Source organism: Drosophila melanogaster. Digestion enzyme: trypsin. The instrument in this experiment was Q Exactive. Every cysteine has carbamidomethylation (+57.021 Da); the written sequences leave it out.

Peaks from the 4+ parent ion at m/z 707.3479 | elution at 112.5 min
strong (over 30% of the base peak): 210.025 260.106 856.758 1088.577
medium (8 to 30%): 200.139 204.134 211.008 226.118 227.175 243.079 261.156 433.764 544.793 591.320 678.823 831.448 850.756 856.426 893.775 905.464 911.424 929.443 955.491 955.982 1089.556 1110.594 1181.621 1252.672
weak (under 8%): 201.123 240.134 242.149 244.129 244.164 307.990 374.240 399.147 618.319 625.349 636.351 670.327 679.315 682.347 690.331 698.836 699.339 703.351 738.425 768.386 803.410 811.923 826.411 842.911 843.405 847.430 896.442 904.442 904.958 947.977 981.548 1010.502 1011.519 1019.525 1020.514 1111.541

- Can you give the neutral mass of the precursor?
  Computed: 2825.362 Da. Method: (m/z − 1.00728) × 4.

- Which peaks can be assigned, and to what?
  y2 = 261.156; y3 = 374.240; y5 = 625.349; y6 = 738.425; y7^2 = 433.764; y8 = 981.548; y9 = 1110.594; y10 = 1181.621; y10^2 = 591.320; y11 = 1252.672; y14^2 = 811.923; y16^2 = 904.958; y17^2 = 955.491; y18^2 = 1019.525; y23^3 = 856.426; b2 = 260.106; y2-NH3 = 244.129; y11-NH3^2 = 618.319; y12-NH3^2 = 682.347; y14-NH3^2 = 803.410; y16-NH3^2 = 896.442; b2-NH3 = 243.079; y23^3+i = 856.758

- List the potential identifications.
  MQGETNQKTGEELQAAEDKINHLNK 0.99

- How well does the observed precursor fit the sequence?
  Computed m/z 707.3476, giving +0.4 ppm error.

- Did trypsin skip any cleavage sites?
  Missed sites: 2, after K8 and K19.

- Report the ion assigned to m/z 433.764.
  The signal at m/z 433.764 corresponds to y7^2, namely the last 7 residues (KINHLNK), charge 2+.